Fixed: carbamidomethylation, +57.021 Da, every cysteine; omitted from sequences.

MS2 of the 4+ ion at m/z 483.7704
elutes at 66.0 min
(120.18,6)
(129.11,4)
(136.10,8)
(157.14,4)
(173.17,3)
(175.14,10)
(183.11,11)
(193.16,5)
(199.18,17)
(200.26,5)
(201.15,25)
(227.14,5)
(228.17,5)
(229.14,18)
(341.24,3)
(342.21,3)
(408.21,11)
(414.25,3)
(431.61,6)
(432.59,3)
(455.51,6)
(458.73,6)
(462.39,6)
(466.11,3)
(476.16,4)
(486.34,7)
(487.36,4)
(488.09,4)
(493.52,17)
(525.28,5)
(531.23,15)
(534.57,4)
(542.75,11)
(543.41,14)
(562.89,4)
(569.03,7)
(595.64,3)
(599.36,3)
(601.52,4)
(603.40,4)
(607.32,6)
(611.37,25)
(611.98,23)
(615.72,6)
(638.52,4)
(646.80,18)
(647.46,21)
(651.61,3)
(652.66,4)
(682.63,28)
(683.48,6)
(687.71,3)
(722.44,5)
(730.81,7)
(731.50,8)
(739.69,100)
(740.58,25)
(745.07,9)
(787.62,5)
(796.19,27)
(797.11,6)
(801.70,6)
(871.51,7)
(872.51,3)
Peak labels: 157.14 [y1-H2O], 175.14 [y1], 201.15 [a2 or y3++], 229.14 [b2], 408.21 [y11+++], 493.52 [y14+++], 531.23 [b10++ or y15+++], 542.75 [y10++], 611.37 [y11++], 646.80 [y12++], 682.63 [y13++], 739.69 [y14++], 796.19 [y15++], 871.51 [y8], 872.51 [y8 isotope]
Peptide: LDLINAAHGRPAGNMLLR (99%)
Modifications: none
Molecular formula: C83H142N28O23S
Theoretical neutral mass: 1931.0523 Da
Error: +0.1 ppm
Bonds covered: 9 of 17
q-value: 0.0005
Order taken from the database: L1-D2, G9-R10, P11-L17

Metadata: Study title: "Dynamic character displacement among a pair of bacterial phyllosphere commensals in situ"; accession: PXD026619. Species listed for the study: Rhizobium sp. Leaf68 and Sphingomonas sp. Leaf257. The protease here was trypsin. Recorded with HCD fragmentation (instrument: Orbitrap Fusion). Low-resolution MS/MS; allow 0.5 m/z on fragment masses.